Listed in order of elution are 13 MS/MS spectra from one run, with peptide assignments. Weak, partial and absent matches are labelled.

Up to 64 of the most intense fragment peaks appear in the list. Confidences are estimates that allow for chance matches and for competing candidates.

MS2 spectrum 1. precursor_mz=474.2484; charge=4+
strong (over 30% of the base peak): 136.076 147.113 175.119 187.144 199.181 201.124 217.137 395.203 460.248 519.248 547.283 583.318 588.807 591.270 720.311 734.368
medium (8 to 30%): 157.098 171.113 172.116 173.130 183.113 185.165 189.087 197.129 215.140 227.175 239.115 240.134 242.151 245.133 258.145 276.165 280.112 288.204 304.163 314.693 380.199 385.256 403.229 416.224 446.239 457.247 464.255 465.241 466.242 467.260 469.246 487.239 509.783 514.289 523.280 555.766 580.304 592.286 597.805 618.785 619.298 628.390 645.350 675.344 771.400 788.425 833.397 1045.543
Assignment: unknown

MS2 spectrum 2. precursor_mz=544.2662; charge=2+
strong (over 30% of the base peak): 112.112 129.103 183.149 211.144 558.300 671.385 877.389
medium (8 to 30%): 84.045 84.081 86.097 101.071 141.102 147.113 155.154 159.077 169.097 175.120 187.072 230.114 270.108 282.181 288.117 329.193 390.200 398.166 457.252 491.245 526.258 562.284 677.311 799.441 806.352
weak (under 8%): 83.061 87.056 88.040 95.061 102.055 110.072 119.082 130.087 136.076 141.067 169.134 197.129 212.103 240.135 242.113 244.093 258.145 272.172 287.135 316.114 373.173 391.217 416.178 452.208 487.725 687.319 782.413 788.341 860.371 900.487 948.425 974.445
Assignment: [Delta:H(2)C(2)]-LAAEDATNEK
Certainty: 75%
Fragment matches: 183.149 [a2], 211.144 [b2], 877.389 [y8], 129.103 [y1-H2O], 112.112 [a1], 86.097 [immonium L/I], 187.072 [DA internal], 806.352 [y7], 159.077 [DA-CO internal], 84.081 [immonium K-NH3], 677.311 [y6], 282.181 [b3], 562.284 [y5], 147.113 [y1], 390.200 [y3], 84.045 [immonium E-H2O], 270.108 [DAT-H2O internal], 288.117 [DAT internal], 491.245 [y4], 102.055 [immonium E], 130.087 [y1-NH3], 258.145 [y2-H2O], 788.341 [y7-H2O], 88.040 [immonium D], 316.114 [AED internal], 860.371 [y8-NH3], 948.425 [y9], 287.135 [ATN internal], 373.173 [y3-NH3], 244.093 [NE internal], 87.056 [immonium N], 416.178 [ATNE internal]

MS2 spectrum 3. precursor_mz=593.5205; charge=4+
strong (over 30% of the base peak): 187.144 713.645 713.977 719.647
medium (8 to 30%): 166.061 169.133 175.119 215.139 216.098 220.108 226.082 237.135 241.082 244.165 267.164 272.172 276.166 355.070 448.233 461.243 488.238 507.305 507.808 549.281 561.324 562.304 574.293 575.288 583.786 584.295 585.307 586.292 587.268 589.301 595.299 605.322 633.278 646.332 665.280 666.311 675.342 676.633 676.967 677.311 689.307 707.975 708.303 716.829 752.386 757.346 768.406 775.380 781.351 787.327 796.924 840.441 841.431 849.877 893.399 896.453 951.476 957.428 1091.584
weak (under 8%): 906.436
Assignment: TLENQSHETLEREN[Deamidated]QEC[Carbamidomethyl]PR
Certainty: 90%
Modified residues: deamidation on N14 and carbamidomethylation on C17 | Monoisotopic mass: 2370.0506 Da | Protein match: Nestin (NES, P48681) | Taxon: Homo sapiens | Residues whose order the peaks leave open: L10-N14, Q15-C17
Fragment matches: 187.144 [a2], 719.647 [y17+++], 716.829 [y11++], 781.351 [y12++], 893.399 [y14++], 849.877 [y13++], 215.139 [b2], 676.967 [y16+++ isotope], 175.119 [y1], 676.633 [y16+++], 757.346 [y18+++], 633.278 [b11-NH3++], 689.307 [y5], 272.172 [y2], 666.311 [y10++], 957.428 [y15++], 586.292 [b5]

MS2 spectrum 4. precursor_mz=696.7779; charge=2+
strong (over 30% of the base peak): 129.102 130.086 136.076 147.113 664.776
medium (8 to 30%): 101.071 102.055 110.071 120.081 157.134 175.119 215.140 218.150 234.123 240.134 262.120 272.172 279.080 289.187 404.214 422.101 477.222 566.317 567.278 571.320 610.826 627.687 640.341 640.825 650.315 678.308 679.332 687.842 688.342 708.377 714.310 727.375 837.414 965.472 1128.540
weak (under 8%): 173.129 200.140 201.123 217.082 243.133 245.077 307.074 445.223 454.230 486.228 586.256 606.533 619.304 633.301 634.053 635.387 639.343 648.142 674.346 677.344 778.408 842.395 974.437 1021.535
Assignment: C[Pyro-carbamidomethyl]YDEKM[Oxidation]YDAAK
Certainty: 75%
Fragment matches: 129.102 [y1-H2O], 664.776 [parent-CH4SO++], 147.113 [y1], 136.076 [immonium Y], 130.086 [y1-NH3], 289.187 [y3], 650.315 [y6-CH4SO], 218.150 [y2], 102.055 [immonium E], 279.080 [a2], 477.222 [y8-H2O++], 422.101 [b3], 567.278 [y5], 714.310 [y6], 404.214 [y4], 486.228 [y8++], 307.074 [b2], 778.408 [y7-CH4SO], 201.123 [y2-NH3], 454.230 [y8-CH4SO++], 200.140 [y2-H2O]

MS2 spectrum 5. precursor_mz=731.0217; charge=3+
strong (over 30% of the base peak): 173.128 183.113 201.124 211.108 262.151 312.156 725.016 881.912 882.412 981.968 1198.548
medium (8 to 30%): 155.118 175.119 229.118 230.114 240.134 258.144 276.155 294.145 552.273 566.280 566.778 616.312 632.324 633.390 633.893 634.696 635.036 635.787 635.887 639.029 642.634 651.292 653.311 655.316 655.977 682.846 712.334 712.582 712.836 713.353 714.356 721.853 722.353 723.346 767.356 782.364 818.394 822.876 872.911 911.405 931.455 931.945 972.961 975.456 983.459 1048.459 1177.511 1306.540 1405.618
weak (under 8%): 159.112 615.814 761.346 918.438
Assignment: [Acetyl]-SVTVTQKVEEHEETFEEK
Certainty: 85%
Modified residues: acetylation on the N-terminus | Monoisotopic mass: 2190.0328 Da | Residues whose order the peaks leave open: S1-V2, T5-Q6, F15-E16, E17-K18
Fragment matches: 201.124 [a2], 981.968 [y16++], 882.412 [y14++ isotope], 211.108 [b2-H2O], 881.912 [y14++], 725.016 [parent-H2O+++], 312.156 [b3-H2O], 276.155 [y2], 258.144 [y2-H2O], 931.455 [y15++], 229.118 [b2], 767.356 [y12++], 911.405 [y7], 552.273 [y4], 1405.618 [y11], 822.876 [y13-NH3++], 1306.540 [y10], 972.961 [y16-H2O++], 653.311 [y5], 1048.459 [y8], 782.364 [y6], 1177.511 [y9], 230.114 [TQ internal], 872.911 [y14-H2O++], 632.324 [b11-NH3++], 761.346 [b13-NH3++]

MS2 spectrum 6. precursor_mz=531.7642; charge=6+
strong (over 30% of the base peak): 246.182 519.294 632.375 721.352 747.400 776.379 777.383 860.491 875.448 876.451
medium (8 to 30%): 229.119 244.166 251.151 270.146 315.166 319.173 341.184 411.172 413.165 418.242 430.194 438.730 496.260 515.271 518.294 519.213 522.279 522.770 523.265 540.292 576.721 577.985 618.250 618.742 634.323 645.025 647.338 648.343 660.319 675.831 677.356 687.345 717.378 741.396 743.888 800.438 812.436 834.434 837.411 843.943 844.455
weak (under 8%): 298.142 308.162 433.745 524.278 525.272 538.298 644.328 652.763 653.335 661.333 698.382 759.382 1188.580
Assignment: HLGHC[Carbamidomethyl]TDTDDTSLLGKKDDGLQYRPDVK with an M+1 precursor
Certainty: 85%
Modified residues: carbamidomethylation on C5 | Monoisotopic mass: 3183.5255 Da | Protein match: Tomoregulin-1 (TMEFF1, Q8IYR6) | Taxon: Homo sapiens | Residues whose order the peaks leave open: H1-L2, G3-D7, T8-D9, T11-L13, G15-K16, G20-D26, V27-K28
Fragment matches: 246.182 [y2], 576.721 [b10++], 519.213 [b9++], 411.172 [b7++], 717.378 [y12++], 577.985 [y15+++], 540.292 [y14+++], 618.250 [b11-H2O++], 251.151 [b2], 644.328 [y11-H2O++], 538.298 [y9++], 653.335 [y11++]

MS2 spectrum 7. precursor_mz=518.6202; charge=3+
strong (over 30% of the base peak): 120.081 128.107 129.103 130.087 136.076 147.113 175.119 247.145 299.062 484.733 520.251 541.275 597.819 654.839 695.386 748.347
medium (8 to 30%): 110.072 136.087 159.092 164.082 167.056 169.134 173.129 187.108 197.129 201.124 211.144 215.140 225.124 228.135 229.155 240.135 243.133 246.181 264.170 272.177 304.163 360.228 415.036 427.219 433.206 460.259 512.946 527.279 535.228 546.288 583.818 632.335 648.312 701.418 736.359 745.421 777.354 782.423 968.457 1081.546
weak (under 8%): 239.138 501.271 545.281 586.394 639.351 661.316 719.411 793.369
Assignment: [Delta:H(2)C(2)]-HLREYQDLLNVK
Certainty: 80%
Fragment matches: 484.733 [b7++], 541.275 [b8++], 129.103 [y1-H2O], 147.113 [y1], 130.087 [y1-NH3], 654.839 [b10++], 136.076 [immonium Y], 597.819 [b9++], 136.087 [a1], 229.155 [y2-NH3], 110.072 [immonium H], 164.082 [b1], 246.181 [y2], 1081.546 [b8], 968.457 [b7], 512.946 [parent-NH3+++], 427.219 [b6++], 701.418 [y6], 360.228 [y3], 228.135 [LN internal], 545.281 [b4-NH3], 586.394 [y5], 639.351 [y10++]

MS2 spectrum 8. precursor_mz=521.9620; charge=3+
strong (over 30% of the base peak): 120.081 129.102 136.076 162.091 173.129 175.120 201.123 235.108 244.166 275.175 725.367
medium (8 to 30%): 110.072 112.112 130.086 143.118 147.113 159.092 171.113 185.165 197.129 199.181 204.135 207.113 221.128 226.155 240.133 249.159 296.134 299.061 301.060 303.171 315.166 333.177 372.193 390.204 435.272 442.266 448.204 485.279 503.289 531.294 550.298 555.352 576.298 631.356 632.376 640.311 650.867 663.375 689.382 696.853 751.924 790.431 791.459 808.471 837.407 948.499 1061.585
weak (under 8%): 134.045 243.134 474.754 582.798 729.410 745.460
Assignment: [Delta:H(2)C(2)]-LYSILGTTLKDEGK
Certainty: 85%
Modified residues: an acetaldehyde adduct on the N-terminus | Monoisotopic mass: 1562.8556 Da | Protein match: WD repeat-containing protein 1 (WDR1, O75083) | Taxon: Homo sapiens | Residues whose order the peaks leave open: L1-Y2, G6-T7
Fragment matches: 275.175 [a2], 129.102 [y1-H2O], 136.076 [immonium Y], 147.113 [y1], 130.086 [y1-NH3], 948.499 [y9], 204.135 [y2], 390.204 [b3], 531.294 [y10++], 1061.585 [y10], 303.171 [b2], 372.193 [b3-H2O], 631.356 [y12++], 485.279 [b4-H2O], 503.289 [b4], 576.298 [y5], 112.112 [a1], 689.382 [y6], 790.431 [y7], 315.166 [y3-H2O], 333.177 [y3], 448.204 [y4], 474.754 [y9++]

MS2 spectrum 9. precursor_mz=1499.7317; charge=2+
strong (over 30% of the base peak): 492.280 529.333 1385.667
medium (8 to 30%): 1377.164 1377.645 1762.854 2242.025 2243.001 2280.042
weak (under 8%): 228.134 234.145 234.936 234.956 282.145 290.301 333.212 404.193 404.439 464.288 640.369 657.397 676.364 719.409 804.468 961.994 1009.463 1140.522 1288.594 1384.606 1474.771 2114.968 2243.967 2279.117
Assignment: VQPPSPLPSSMDSN[Deamidated]SSPEEVQFQPVVSK
Certainty: 60%
Alternatives: VQPPSPLPSSMDSNSSPEEVQ[Deamidated]FQPVVSK (prob. 25%)
Fragment matches (first sequence): 529.333 [y5], 492.280 [PPSPL internal], 1377.164 [y26-H2O++], 2280.042 [y21], 1377.645 [y26-NH3++], 1762.854 [y16], 804.468 [y7], 282.145 [PPS internal], 228.134 [b2], 1140.522 [y21++], 640.369 [y6-NH3], 657.397 [y6], 234.145 [y2], 719.409 [b7], 333.212 [y3], 404.193 [QFQ internal]

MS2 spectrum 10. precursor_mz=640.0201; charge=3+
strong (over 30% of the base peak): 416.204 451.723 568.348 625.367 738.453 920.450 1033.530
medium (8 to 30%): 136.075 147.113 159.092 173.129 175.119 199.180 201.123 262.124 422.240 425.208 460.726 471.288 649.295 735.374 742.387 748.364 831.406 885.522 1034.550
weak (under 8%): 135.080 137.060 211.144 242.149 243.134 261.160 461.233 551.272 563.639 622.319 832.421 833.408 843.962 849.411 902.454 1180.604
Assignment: [Carbamidomethyl]-PPPQGDVTALFLGPPGLGK
Certainty: 55%
Alternatives: PPPQGD[Carbamidomethyl]VTALFLGPPGLGK (prob. 10%)
Fragment matches (first sequence): 625.367 [y7], 568.348 [y6], 920.450 [b9], 1033.530 [b10], 738.453 [y8], 748.364 [b7], 885.522 [y9], 831.406 [b8-H2O], 649.295 [b6], 422.240 [PPGLG internal], 201.123 [VT internal], 147.113 [y1], 173.129 [VT-CO internal], 849.411 [b8], 1180.604 [b11], 261.160 [LF internal]

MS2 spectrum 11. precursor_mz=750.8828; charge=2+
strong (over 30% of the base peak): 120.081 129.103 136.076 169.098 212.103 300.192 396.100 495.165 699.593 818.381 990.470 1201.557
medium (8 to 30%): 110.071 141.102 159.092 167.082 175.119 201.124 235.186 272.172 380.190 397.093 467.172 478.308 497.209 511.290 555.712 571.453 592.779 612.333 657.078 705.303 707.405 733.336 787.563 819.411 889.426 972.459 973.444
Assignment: C[Pyro-carbamidomethyl]DHVPLLATPNPAL
Certainty: 70%
Fragment matches: 300.192 [y3], 495.165 [b4], 212.103 [PN internal], 1201.557 [b11], 169.098 [PA internal], 396.100 [b3], 990.470 [b9], 818.381 [b7], 972.459 [b9-H2O], 705.303 [b6], 889.426 [b8], 511.290 [y5], 612.333 [y6], 141.102 [PA-CO internal], 592.779 [b11-NH3++], 467.172 [a4], 380.190 [PNPA internal], 110.071 [immonium H]

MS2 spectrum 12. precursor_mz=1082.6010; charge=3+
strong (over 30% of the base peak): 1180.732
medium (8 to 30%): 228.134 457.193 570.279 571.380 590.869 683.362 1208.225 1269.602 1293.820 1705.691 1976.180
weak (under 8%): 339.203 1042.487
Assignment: INISEDC[Carbamidomethyl]PQLVPTEEILIPVGEVKPITLK with an M+1 precursor
Certainty: 60%
Fragment matches: 1180.732 [y11], 457.193 [PTEE internal], 228.134 [b2], 590.869 [y11++], 1976.180 [y18], 1269.602 [b11], 571.380 [y5], 1293.820 [y12], 683.362 [PTEEIL internal], 570.279 [PTEEI internal], 339.203 [PQL internal]

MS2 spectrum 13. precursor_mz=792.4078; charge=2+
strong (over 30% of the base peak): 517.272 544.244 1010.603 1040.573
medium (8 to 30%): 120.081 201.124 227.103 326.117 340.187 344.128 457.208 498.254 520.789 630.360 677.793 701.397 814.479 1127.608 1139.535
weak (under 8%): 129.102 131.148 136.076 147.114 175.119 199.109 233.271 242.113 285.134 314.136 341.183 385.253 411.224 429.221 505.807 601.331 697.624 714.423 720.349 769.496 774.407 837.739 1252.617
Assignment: C[Pyro-carbamidomethyl]SILSPELALPTGSR
Certainty: 70%
Fragment matches: 1040.573 [y10], 517.272 [y5], 544.244 [b5], 344.128 [b3], 1127.608 [y11], 630.360 [y6], 457.208 [b4], 701.397 [y7], 227.103 [PE internal], 201.124 [SI internal], 814.479 [y8], 326.117 [b3-H2O], 340.187 [PEL internal], 520.789 [y10++], 175.119 [y1], 314.136 [SPE internal], 411.224 [PELA internal], 199.109 [PT internal]

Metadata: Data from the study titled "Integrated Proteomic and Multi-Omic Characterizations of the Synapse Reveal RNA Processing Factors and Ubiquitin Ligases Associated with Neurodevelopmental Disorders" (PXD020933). The study covers Homo sapiens and Mus musculus. The study maps the composition of the excitatory synapse by proteomics of postsynaptic density (PSD) preparations from human iPSC-derived induced neurons and third-trimester fetal human cortex. It also maps the interactors of the neurodevelopmental disorder proteins CUL3 and DDX3X by immunoprecipitation from adult mouse cortex, with IgG as control. Recorded for this sample: strain: hiPSC-derived induced neurons; material: induced neurons; time: 3 weeks; extract: postsynaptic density fraction. Proteolytic enzyme: trypsin. Mass spectrometer Q Exactive, fragmentation HCD.